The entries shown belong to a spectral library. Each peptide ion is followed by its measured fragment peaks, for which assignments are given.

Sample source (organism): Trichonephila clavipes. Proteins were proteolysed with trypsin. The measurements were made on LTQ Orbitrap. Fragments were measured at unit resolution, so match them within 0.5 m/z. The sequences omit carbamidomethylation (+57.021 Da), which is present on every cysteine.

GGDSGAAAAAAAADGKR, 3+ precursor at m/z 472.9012
BEGIN PEAKS
#1 161.07,26
#2 175.16,21 [y1]
#3 212.17,39
#4 214.18,22
#5 230.01,71 [b3]
#6 232.20,61
#7 289.09,22
#8 299.23,50
#9 317.08,223 [b4]
#10 346.05,20
#11 356.07,87 [b5-H2O or b10-H2O(2+)]
#12 360.43,21
#13 374.06,61 [b5]
#14 380.30,21 [y8(2+)]
#15 390.63,34
#16 409.16,58
#17 413.66,27
#18 415.78,66 [y9(2+)]
#19 427.03,149 [b6-H2O or b12-H2O(2+)]
#20 427.81,313
#21 429.01,454
#22 433.25,46
#23 434.95,160 [y15(3+)]
#24 442.24,54
#25 445.31,72 [b6]
#26 448.01,198 [y16-H2O(3+)]
#27 451.21,192 [y10(2+)]
#28 454.14,50
#29 455.22,135
#30 457.32,22 [y4-H2O]
#31 460.94,383
#32 462.12,23
#33 463.16,198 [b13-H2O(2+) or b13-NH3(2+)]
#34 463.84,112
#35 466.93,20
#36 486.89,571 [y11(2+)]
#37 498.26,44 [b7-H2O]
#38 511.17,76
#39 516.27,20 [b7]
#40 522.37,369 [y12(2+)]
#41 546.22,36 [y5]
#42 550.95,1000 [y13(2+)]
#43 552.19,37
#44 559.42,20
#45 585.33,42
#46 594.46,720 [y14(2+)]
#47 596.54,22
#48 598.24,37
#49 617.52,32
#50 634.51,42
#51 642.76,344
#52 643.45,81
#53 651.83,556 [y15(2+)]
#54 652.45,100
#55 653.08,29
#56 655.21,28
#57 688.40,35 [y7]
#58 712.32,26
#59 731.31,43
#60 759.40,27 [y8]
#61 782.74,58
#62 783.36,297
#63 854.34,322
#64 858.86,37
END PEAKS
Chance of being right: 0.99